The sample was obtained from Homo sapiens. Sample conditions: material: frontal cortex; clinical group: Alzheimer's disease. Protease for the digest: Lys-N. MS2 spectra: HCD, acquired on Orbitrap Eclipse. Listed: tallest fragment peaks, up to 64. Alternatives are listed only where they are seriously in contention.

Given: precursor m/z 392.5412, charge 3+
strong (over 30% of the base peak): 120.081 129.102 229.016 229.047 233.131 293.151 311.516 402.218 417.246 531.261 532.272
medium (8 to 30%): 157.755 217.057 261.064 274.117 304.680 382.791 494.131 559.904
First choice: KC(+57.02)IELDERL 0.99
Mods: carbamidomethylation on C2
Chemical formula: C49H86N14O17S
Calculated mass: 1174.6016 Da
Cleavages seen: 4 of 8
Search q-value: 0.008
Source protein: COP9 signalosome complex subunit 3 (COPS3, Q9UNS2)
Organism: Homo sapiens
Observed mass: 1174.602 Da
Residues whose order the peaks leave open: K1-I3, E7-L9
Peaks accounted for: 402.218 b_3 | 417.246 y_3 | 531.261 b_4 | 532.272 y_4